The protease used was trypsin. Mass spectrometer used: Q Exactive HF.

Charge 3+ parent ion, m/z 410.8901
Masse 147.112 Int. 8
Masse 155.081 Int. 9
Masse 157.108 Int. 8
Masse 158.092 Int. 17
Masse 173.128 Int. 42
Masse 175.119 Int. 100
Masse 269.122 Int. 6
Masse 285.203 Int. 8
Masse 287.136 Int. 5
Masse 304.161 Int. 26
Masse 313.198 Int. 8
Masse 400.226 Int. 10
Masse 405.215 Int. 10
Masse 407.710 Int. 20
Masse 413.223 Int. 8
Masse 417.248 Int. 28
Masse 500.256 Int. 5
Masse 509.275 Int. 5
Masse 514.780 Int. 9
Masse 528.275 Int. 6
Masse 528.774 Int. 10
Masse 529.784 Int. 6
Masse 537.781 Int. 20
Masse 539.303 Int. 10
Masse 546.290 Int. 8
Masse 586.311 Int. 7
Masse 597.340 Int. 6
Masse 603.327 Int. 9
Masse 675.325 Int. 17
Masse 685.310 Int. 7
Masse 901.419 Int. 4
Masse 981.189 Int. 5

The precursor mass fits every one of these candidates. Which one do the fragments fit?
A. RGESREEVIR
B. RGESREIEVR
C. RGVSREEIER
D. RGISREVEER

Option: C; peptide: RGVSREEIER.

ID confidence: almost certain, 99%
Marked peaks: 157.108 y(1)-H2O; 158.092 y(1)-NH3; 175.119 y(1); 285.203 a(3); 287.136 y(2)-NH3; 304.161 y(2); 313.198 b(3); 400.226 b(4); 405.215 precursor-NH3³⁺; 407.710 b(7)²⁺; 417.248 y(3); 500.256 y(8)-H2O²⁺; 509.275 y(8)²⁺; 528.275 y(4)-H2O; 528.774 b(9)²⁺; 537.781 y(9)²⁺; 539.303 b(5)-NH3; 546.290 y(4); 675.325 y(5)